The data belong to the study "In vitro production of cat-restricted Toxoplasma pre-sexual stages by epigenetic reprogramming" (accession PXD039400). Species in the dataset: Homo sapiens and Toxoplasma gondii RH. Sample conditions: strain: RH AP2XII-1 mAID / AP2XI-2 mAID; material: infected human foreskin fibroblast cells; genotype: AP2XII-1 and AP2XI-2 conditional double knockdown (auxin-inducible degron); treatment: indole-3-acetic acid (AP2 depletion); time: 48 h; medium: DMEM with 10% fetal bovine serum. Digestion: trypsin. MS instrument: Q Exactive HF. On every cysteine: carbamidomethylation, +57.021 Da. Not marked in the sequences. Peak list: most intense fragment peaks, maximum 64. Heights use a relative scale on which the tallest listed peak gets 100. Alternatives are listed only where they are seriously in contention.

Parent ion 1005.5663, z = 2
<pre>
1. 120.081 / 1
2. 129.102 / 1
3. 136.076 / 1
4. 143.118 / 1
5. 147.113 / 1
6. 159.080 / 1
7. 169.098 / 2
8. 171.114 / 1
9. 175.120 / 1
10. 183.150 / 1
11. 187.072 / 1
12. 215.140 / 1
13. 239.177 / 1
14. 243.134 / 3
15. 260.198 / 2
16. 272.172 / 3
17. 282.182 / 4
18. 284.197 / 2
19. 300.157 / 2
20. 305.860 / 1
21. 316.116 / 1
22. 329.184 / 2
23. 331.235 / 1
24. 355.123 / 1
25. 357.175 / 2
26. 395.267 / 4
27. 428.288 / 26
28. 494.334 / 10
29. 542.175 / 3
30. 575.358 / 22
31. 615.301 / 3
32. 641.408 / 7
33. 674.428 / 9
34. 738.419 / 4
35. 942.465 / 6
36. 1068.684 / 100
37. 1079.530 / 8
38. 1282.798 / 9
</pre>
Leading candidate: GLLEGEEDVPALLVFPALK
Confidence in the match: near certain
Calculated monoisotopic mass: 2009.1085 Da
Error: +4.7 ppm
Bond coverage: 9 of 18
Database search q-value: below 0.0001
Protein match: Thrombospondin type 1 domain-containing protein (TGRH88_065850, A0A7J6JXE5)
Protein positions: 1030-1048
Taxon: Toxoplasma gondii
Measured neutral mass: 2009.118 Da
Order not shown by the fragments: G1-L2, E4-V9, P10-L13
Fragment matches:
- y1, 147.113
- y2, 260.198
- y3, 331.235
- y4, 428.288
- y5, 575.358
- y6, 674.428
- y10, 1068.684
- b2, 171.114
- b3, 284.197
- y1-H2O, 129.102
- a2, 143.118
- internal PA, 169.098
- internal EG, 187.072
- internal LE-CO, 215.140
- internal LE, 243.134
- internal PAL, 282.182
- internal LEG, 300.157
- internal EGE, 316.116
- internal PALL, 395.267
- internal PALLV, 494.334
- internal PALLVF, 641.408
- Imm-F, 120.081